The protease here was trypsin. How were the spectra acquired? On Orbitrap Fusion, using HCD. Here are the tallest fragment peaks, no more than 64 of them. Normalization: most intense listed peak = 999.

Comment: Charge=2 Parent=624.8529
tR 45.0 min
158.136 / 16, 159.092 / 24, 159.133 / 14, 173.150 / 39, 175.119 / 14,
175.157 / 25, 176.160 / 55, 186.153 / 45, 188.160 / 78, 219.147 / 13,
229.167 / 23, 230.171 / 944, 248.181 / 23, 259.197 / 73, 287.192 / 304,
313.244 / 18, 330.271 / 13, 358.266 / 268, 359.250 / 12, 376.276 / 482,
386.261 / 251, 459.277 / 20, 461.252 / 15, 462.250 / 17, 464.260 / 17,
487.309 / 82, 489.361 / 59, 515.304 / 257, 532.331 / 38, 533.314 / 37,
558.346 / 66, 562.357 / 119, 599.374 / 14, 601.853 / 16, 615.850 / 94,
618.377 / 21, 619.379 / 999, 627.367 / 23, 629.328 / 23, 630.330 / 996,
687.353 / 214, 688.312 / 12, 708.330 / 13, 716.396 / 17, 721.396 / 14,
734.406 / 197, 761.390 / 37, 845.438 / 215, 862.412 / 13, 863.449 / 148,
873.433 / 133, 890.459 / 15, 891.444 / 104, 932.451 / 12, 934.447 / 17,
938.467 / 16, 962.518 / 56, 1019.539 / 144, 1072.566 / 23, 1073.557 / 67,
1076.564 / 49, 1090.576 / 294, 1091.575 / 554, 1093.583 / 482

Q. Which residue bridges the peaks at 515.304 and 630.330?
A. The gap amounts to 115.026; the matching residue is aspartate (D) at residue mass 115.027.

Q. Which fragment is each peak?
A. y1+ +K(+229.16) = 376.276, y2+ +W = 562.357, y3+ +G = 619.379, y4+ +D = 734.406, y5+ +E = 863.449, y6+ +V = 962.518, b1+ +(+229.16)-G = 287.192, b2+ +V = 386.261, b3+ +E = 515.304, b4+ +D = 630.330, b5+ +G = 687.353, b6+ +W = 873.433, y1-NH3+ = 359.250, y4-H2O+ = 716.396, y5-H2O+ = 845.438, a1+ = 259.197, a2+ = 358.266, a3+ = 487.309, precursor-H2O++ = 615.850, Imm-W = 159.092, intact tag = 230.171

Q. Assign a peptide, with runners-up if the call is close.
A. (+229.16)-GVEDGWK(+229.16) (prob. 99%)

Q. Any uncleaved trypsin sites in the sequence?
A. Missed sites: 0.

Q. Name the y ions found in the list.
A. y1, y2, y3, y4, y5 and y6.